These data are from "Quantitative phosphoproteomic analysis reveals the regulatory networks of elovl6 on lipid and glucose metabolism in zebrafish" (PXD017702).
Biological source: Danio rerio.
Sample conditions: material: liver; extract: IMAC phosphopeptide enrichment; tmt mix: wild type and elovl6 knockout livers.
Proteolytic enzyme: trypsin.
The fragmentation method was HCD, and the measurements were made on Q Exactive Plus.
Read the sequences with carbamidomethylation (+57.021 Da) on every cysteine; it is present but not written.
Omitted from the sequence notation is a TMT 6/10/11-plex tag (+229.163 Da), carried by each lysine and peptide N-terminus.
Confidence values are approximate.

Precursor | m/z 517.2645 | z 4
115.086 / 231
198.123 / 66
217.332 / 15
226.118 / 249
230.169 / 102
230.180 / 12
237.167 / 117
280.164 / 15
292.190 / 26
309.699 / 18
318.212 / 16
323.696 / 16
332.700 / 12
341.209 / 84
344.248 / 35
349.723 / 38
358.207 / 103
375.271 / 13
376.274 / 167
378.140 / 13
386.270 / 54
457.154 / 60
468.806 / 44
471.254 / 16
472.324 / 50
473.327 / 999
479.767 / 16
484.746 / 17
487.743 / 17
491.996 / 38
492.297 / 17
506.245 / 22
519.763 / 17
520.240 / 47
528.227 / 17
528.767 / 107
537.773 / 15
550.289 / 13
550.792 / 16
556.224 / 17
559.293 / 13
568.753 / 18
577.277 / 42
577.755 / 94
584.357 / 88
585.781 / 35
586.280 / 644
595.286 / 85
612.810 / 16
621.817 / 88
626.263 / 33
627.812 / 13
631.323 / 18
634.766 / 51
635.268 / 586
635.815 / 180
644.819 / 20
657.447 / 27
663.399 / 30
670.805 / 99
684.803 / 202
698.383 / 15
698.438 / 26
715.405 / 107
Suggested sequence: RPYS(ph)PEDDVPQPK
Confidence: 0.99
Calculated monoisotopic mass: 2065.0287 Da; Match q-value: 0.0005; Protein match: Bifunctional polynucleotide phosphatase/kinase (pnkp, A0A0R4IRS4); Protein's organism: Danio rerio; Residues whose order the peaks leave open: P2-Y3, S4-E6, P10-Q11
Ion assignments: y1 at 376.274, y2 at 473.327, y2^2 at 237.167, y4 at 698.438, y4^2 at 349.723, b1 at 386.270, b3^2 at 323.696, b6^2 at 520.240, b7^2 at 577.755, b8^2 at 635.268, b9^2 at 684.803, y3-NH3 at 584.357, y4-NH3^2 at 341.209, b4-H3PO4 at 715.405, b4-H3PO4^2 at 358.207, b6-H3PO4^2 at 471.254, b7-H3PO4^2 at 528.767, b7-H2O^2 at 568.753, b8-H3PO4^2 at 586.280, b8-H2O^2 at 626.263, b9-H3PO4^2 at 635.815, PQ-CO internal at 198.123, PQ internal at 226.118, PEDD internal at 457.154, PEDDV internal at 556.224, tag ion at 230.169